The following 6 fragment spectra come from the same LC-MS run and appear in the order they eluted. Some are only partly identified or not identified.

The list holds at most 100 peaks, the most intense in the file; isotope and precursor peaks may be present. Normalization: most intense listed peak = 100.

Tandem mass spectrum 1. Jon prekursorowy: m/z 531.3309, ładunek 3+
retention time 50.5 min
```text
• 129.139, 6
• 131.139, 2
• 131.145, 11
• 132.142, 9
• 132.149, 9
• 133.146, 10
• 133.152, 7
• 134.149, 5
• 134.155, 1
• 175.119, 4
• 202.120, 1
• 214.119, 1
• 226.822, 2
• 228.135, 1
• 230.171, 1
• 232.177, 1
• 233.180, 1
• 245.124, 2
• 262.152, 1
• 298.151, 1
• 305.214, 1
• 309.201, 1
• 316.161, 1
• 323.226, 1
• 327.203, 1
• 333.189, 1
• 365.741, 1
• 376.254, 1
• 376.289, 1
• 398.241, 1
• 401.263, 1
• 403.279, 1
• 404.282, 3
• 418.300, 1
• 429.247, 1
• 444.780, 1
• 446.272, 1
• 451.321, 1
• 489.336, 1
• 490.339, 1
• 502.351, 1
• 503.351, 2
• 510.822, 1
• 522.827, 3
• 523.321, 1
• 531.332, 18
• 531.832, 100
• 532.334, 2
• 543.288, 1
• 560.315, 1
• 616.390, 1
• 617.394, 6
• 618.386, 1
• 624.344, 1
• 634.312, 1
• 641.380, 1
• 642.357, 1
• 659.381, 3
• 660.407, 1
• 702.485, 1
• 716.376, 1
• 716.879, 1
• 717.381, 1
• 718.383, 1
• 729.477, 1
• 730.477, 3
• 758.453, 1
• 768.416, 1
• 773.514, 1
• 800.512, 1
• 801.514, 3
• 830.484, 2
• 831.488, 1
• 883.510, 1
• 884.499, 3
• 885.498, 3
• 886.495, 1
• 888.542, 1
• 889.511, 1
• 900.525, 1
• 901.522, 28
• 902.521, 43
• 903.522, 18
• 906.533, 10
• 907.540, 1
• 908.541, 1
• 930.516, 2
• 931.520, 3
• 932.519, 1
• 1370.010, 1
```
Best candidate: [+304.2071]-LLTGELLTLASR with an M+1 precursor [0.30]
Assignments:
175.119  y1
262.152  y2
333.189  y3
446.272  y4
660.407  y6
902.521  y8
418.300  b1
245.124  y2-17
316.161  y3-17
429.247  y4-17
305.214  tag ion
129.139  reporter
131.139  reporter
131.145  reporter
132.142  reporter
132.149  reporter
133.146  reporter
133.152  reporter
134.149  reporter
134.155  reporter
903.522  y8 isotope

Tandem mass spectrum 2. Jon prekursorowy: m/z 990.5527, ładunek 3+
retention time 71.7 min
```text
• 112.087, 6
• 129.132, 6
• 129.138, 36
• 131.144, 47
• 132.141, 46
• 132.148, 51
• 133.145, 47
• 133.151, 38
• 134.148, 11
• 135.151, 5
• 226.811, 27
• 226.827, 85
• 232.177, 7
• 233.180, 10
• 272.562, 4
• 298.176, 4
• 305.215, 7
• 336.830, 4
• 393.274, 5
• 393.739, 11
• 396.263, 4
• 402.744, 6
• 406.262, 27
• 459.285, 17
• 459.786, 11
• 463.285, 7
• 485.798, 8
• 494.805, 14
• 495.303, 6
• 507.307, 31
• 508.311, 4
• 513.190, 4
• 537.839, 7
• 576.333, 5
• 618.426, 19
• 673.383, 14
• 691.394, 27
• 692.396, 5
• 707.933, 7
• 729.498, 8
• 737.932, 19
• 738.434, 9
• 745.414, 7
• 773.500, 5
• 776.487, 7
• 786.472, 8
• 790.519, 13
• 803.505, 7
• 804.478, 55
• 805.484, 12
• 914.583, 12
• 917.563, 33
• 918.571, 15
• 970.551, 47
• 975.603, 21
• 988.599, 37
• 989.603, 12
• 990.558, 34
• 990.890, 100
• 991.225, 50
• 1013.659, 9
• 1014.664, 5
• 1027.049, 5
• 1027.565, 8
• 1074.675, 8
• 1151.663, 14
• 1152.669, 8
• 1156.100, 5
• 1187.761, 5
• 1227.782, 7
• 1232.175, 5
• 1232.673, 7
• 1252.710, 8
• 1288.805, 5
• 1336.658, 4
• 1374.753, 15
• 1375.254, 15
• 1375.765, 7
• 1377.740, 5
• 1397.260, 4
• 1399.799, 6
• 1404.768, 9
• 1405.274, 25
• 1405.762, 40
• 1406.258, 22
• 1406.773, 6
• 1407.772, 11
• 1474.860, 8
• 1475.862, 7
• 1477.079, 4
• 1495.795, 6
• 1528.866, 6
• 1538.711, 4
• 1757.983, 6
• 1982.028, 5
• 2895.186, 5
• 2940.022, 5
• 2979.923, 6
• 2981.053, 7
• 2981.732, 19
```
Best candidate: [+304.2071]-TRLEIATVP[+15.9949]LDSGARPTLGEPSRGR [0.20] / [+304.2071]-TRLEIATVPLDSGARPTLGEP[+15.9949]SRGR [0.05] / [+304.2071]-TRLEIATVPLDSGARP[+15.9949]TLGEPSRGR [0.05]
Assignments (first sequence):
1982.028  y19
1027.049  y20^2
406.262  b1
804.478  b4
402.744  b4^2
917.563  b5
459.285  b5^2
988.599  b6
494.805  b6^2
707.933  b10^2
786.472  b4-18
393.739  b4-18^2
485.798  b6-18^2
776.487  a4
112.087  R-17 immonium
129.132  reporter
129.138  reporter
131.144  reporter
132.141  reporter
132.148  reporter
133.145  reporter
133.151  reporter
134.148  reporter
135.151  reporter
459.786  b5^2 isotope
495.303  b6^2 isotope
805.484  b4 isotope
918.571  b5 isotope
989.603  b6 isotope

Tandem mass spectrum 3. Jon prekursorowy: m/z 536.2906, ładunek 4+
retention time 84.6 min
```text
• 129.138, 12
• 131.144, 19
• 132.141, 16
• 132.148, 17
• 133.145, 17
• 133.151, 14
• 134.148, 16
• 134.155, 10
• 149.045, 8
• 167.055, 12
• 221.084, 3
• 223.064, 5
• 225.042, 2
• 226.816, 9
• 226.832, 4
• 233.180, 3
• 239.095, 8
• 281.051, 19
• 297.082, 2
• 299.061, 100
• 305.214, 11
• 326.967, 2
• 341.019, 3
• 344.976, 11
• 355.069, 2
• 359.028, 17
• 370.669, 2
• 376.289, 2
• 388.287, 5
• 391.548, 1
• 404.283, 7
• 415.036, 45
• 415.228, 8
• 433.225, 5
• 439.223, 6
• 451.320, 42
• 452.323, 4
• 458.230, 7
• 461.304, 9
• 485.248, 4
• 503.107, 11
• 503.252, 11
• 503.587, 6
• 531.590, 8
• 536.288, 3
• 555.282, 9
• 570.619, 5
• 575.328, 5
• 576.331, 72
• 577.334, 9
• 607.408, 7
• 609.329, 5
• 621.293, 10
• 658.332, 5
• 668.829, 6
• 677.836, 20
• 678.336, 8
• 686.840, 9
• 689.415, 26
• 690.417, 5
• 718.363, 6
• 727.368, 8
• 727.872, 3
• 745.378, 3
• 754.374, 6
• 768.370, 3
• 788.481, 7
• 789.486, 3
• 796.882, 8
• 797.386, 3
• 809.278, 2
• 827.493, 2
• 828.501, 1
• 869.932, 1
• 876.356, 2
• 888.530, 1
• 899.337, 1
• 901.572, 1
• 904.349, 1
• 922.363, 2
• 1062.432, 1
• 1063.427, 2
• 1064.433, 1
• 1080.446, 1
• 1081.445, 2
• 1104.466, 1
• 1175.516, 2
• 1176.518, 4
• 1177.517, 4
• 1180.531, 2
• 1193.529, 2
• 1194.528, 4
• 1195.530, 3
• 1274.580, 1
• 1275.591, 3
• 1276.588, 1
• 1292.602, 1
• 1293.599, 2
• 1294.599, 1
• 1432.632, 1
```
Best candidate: [+304.2071]-VGDIVIFNDGYGVK[+304.2071] with a calcium ion in place of two protons (+37.947 Da) (unlocalised) [0.90]
Assignments:
451.320  y1
607.408  y3
827.493  y5
621.293  y8^2
677.836  y9^2
727.368  y10^2
869.932  y13^2
404.283  b1
461.304  b2
576.331  b3
689.415  b4
788.481  b5
901.572  b6
668.829  y9-18^2
718.363  y10-18^2
376.289  a1
536.288  prec^4
305.214  tag ion
129.138  reporter
131.144  reporter
132.141  reporter
132.148  reporter
133.145  reporter
133.151  reporter
134.148  reporter
134.155  reporter
452.323  y1 isotope
577.334  b3 isotope
678.336  y9^2 isotope
690.417  b4 isotope
727.872  y10^2 isotope
789.486  b5 isotope
828.501  y5 isotope

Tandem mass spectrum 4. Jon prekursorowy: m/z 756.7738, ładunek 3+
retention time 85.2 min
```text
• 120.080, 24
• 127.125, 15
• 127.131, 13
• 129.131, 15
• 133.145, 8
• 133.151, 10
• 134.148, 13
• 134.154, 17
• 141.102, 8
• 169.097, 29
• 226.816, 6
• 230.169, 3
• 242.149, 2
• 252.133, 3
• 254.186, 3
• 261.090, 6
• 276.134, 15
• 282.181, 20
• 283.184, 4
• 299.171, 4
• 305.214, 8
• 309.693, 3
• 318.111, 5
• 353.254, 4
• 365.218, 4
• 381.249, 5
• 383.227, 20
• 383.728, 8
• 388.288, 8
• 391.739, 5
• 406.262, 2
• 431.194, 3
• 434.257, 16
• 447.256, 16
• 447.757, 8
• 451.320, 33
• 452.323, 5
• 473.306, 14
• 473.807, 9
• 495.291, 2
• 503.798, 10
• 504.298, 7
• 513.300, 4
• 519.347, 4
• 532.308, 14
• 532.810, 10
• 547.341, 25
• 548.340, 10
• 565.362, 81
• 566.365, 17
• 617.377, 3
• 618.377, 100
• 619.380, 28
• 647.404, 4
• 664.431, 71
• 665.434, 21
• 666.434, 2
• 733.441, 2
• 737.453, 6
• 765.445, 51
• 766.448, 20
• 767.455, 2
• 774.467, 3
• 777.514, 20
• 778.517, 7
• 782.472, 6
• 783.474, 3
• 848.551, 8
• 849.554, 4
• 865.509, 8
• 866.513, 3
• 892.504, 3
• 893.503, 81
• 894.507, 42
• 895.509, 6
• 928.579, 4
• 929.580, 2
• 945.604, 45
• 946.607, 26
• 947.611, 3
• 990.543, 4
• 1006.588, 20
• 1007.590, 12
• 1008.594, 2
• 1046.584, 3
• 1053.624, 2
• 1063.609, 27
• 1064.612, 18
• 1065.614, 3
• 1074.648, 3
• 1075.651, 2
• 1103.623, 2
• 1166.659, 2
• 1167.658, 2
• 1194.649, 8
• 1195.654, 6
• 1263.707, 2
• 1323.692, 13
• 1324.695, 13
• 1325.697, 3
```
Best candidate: [+304.2071]-ELAFQIGMEPAIVNK[+304.2071] [0.90]
Cleavages seen: 14 of 14
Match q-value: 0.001
Stretches of unproven order: none
Assignments:
451.320  y1
565.362  y2
664.431  y3
777.514  y4
848.551  y5
945.604  y6
473.306  y6^2
1074.648  y7
434.257  b1
547.341  b2
618.377  b3
765.445  b4
893.503  b5
1006.588  b6
1063.609  b7
1194.649  b8
1323.692  b9
647.404  y3-17
928.579  y6-17
1046.584  b7-17
406.262  a1
519.347  a2
737.453  a4
865.509  a5
1166.659  a8
141.102  internal-PA-28
169.097  internal-PA
242.149  internal-QI
261.090  internal-ME
276.134  internal-FQ
282.181  internal-PAI
299.171  internal-QIG
318.111  internal-GME
381.249  internal-PAIV
431.194  internal-IGME
495.291  internal-PAIVN
120.080  F immonium
305.214  tag ion
127.125  reporter
127.131  reporter
129.131  reporter
133.145  reporter
133.151  reporter
134.148  reporter
134.154  reporter
283.184  internal-PAI isotope
452.323  y1 isotope
473.807  y6^2 isotope
548.340  b2 isotope
566.365  y2 isotope
619.380  b3 isotope
665.434  y3 isotope
666.434  y3 2nd isotope
766.448  b4 isotope
767.455  b4 2nd isotope
778.517  y4 isotope
849.554  y5 isotope
866.513  a5 isotope
894.507  b5 isotope
895.509  b5 2nd isotope
929.580  y6-17 isotope
946.607  y6 isotope
947.611  y6 2nd isotope
1007.590  b6 isotope
1008.594  b6 2nd isotope
1064.612  b7 isotope
1065.614  b7 2nd isotope
1075.651  y7 isotope
1167.658  a8 isotope
1195.654  b8 isotope
1324.695  b9 isotope
1325.697  b9 2nd isotope

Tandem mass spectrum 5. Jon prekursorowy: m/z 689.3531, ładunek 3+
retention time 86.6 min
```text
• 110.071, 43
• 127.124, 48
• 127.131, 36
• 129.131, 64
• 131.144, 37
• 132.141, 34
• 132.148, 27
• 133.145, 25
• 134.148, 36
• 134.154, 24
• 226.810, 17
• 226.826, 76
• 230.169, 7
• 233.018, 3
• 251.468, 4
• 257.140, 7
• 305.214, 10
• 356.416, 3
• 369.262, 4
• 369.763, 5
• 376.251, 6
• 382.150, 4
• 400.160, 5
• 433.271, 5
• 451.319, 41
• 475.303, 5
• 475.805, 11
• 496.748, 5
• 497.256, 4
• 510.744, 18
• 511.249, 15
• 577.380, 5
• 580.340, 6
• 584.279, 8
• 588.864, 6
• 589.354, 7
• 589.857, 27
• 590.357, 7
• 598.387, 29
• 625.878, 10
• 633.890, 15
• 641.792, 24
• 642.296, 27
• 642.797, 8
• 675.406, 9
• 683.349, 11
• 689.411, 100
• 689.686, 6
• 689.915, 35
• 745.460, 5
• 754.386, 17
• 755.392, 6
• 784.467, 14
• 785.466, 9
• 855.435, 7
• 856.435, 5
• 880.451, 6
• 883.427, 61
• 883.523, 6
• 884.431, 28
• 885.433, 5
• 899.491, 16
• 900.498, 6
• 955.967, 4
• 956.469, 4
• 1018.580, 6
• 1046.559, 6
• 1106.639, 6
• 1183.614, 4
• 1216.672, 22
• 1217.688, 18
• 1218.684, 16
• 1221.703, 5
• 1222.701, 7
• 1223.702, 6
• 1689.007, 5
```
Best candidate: [+304.2071]-AGFCAEHFDWFK[+304.2071] [0.99]
Cleavages seen: 11 of 11
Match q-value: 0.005
Stretches of unproven order: none
Assignments:
451.319  y1
598.387  y2
784.467  y3
899.491  y4
1046.559  y5
1183.614  y6
376.251  b1
433.271  b2
580.340  b3
683.349  b4
754.386  b5
883.427  b6
510.744  b7^2
584.279  b8^2
641.792  b9^2
855.435  a6
400.160  internal-HFD
110.071  H immonium
305.214  tag ion
127.124  reporter
127.131  reporter
129.131  reporter
131.144  reporter
132.141  reporter
132.148  reporter
133.145  reporter
134.148  reporter
134.154  reporter
511.249  b7^2 isotope
642.296  b9^2 isotope
642.797  b9^2 2nd isotope
755.392  b5 isotope
785.466  y3 isotope
856.435  a6 isotope
884.431  b6 isotope
885.433  b6 2nd isotope
900.498  y4 isotope

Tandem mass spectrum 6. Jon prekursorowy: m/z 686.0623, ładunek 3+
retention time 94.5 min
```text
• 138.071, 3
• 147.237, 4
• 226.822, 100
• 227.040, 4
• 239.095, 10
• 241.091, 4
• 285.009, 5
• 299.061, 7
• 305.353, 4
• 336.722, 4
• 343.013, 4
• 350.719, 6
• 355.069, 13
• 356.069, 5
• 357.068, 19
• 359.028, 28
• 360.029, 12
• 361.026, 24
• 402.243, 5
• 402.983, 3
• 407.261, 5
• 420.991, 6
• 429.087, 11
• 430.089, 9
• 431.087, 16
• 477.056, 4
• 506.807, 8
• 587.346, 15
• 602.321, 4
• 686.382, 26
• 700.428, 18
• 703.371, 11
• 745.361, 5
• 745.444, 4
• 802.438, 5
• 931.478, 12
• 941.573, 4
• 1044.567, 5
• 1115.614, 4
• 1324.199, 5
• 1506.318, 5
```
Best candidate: [+304.2071]-PQGIIQAIEVTAEGIGR [0.99]
Cleavages seen: 9 of 16
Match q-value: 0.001
Stretches of unproven order: P1-G3, I5-Q6, A12-E13, G14-R17
Assignments:
402.243  y4
602.321  y6
703.371  y7
802.438  y8
931.478  y9
1044.567  y10
1115.614  y11
587.346  b3
700.428  b4
941.573  b6

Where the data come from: The digesting enzyme was trypsin. Tandem mass spectra were obtained on Orbitrap Fusion Lumos.